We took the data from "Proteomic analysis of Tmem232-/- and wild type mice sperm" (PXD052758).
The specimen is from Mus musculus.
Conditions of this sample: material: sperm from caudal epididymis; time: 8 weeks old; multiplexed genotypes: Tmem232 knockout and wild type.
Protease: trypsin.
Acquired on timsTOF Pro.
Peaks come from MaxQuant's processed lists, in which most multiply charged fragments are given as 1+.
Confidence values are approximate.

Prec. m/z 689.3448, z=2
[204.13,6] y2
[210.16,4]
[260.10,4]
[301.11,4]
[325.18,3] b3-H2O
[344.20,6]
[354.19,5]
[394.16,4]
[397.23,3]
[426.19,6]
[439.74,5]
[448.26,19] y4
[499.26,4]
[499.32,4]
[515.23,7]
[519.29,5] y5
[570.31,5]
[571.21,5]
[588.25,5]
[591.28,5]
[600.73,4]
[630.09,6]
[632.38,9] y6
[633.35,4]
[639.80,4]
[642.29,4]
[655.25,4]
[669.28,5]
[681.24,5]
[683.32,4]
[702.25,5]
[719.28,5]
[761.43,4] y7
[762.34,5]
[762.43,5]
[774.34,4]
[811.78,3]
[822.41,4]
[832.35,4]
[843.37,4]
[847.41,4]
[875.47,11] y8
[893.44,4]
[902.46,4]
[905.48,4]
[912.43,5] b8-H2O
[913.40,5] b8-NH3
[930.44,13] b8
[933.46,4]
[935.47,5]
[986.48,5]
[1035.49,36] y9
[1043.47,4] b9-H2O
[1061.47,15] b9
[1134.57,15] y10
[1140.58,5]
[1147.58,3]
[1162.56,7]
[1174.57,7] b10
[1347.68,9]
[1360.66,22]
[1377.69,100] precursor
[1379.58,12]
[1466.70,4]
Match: DKVC(+57.02)NELAMLGK (almost certain)
Elemental formula: C57H100N16O19S2; Monoisotopic mass: 1376.6792 Da; Precursor mass error: -3.0 ppm; Intensity explained: 51%; Bonds covered: 9 of 11; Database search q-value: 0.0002; From protein: Vitamin D-binding protein (Gc, P21614); Location: 26-37; Species: Mus musculus; Residues the ladder does not order: D1-K2, G11-K12